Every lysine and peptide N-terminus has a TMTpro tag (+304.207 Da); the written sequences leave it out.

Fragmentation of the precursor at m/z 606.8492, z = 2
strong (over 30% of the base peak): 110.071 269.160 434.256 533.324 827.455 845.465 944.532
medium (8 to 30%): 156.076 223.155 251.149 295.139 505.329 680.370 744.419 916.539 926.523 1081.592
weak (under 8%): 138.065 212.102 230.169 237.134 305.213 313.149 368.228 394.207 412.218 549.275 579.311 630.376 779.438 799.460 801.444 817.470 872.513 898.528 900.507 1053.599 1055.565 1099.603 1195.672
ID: EVPNTVHL [very high, 99%]
Mass error: +0.3 ppm | Explained intensity: 90% | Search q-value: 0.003 | Protein: NADH dehydrogenase [ubiquinone] 1 alpha subcomplex subunit 6 (Ndufa6, Q9CQZ5) | Precursor neutral mass: 1211.684 Da | Cleavage: one end was not made by the enzyme | Residues whose order the peaks leave open: none
Peak identities:
269.160 y2
368.228 y3
680.370 y6
779.438 y7
434.256 b1
533.324 b2
630.376 b3
744.419 b4
845.465 b5
944.532 b6
1081.592 b7
251.149 y2-H2O
827.455 b5-H2O
926.523 b6-H2O
505.329 a2
817.470 a5
916.539 a6
1053.599 a7
212.102 int PN
237.134 int VH
295.139 int PNT-H2O
313.149 int PNT
412.218 int VPNT
549.275 int PNTVH
110.071 imm H
305.213 whole tag

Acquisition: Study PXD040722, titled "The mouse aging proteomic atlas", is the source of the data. Source species: Mus musculus. Sample conditions: strain: C57BL/6J; genotype: wild type; mixed in run: ages 6, 15, 24 and 30 months. Peptides were generated by digestion with trypsin. The experiment used Orbitrap Fusion Lumos as its mass spectrometer.